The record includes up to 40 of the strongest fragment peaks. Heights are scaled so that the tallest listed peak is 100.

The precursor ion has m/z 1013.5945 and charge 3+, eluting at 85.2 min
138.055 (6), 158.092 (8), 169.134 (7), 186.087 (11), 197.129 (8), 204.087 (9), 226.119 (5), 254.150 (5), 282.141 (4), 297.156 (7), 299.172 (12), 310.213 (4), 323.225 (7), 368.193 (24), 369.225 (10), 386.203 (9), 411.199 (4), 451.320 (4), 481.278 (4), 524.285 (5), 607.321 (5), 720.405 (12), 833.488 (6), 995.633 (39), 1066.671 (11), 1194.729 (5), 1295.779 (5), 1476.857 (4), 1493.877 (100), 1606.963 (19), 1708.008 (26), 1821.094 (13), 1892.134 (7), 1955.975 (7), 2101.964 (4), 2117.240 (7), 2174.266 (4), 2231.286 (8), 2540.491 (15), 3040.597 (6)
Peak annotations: 369.23: y3+ +PPR; 995.63: y6+ +PPK(+304.21); 1066.67: y7+ +A; 1194.73: y8+ +Q; 1295.78: y9+ +T; 1493.88: y11+ +PT; 1606.96: y12+ +L; 1708.01: y13+ +T; 1821.09: y14+ +L; 1892.13: y15+ +A; 2117.24: y17+ +PQ; 2174.27: y18+ +G; 2231.29: y19+ +G; 2540.49: y22+ +PVI; 186.09: b2+ +NA; 299.17: b3+ +I; 386.20: b4+ +S; 1476.86: y11-NH3+; 368.19: b4-H2O+; 481.28: b5-H2O+; 158.09: a2+; 169.13: int. PV-CO; 197.13: int. PV; 226.12: int. PQ; 297.16: int. PQA; 310.21: int. LPV
Top hit: NAISLPVIGGPQALTLPTTQAPPK(+304.21)PPR (99%)
Chemical formula: C132[13C]7H233N35[15N]2O38; Error: +0.1 ppm; Matched intensity: 82%; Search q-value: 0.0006; Protein match: Cdc42 effector protein 2 (Cdc42ep2, Q5PQP4); Protein's organism: Rattus norvegicus

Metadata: Source species: Rattus norvegicus. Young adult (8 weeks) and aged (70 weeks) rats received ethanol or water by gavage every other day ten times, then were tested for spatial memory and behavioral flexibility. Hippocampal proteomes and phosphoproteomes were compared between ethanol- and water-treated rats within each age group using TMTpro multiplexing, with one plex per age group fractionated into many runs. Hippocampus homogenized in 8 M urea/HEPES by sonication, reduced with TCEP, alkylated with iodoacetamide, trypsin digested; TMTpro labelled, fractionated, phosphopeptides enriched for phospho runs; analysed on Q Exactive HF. Experimental condition: material: hippocampus; time: young adult (8 weeks old at start); tmt mix: ethanol gavage and water gavage rats; fraction: 13. Digest: trypsin. The instrument in this experiment was Q Exactive HF.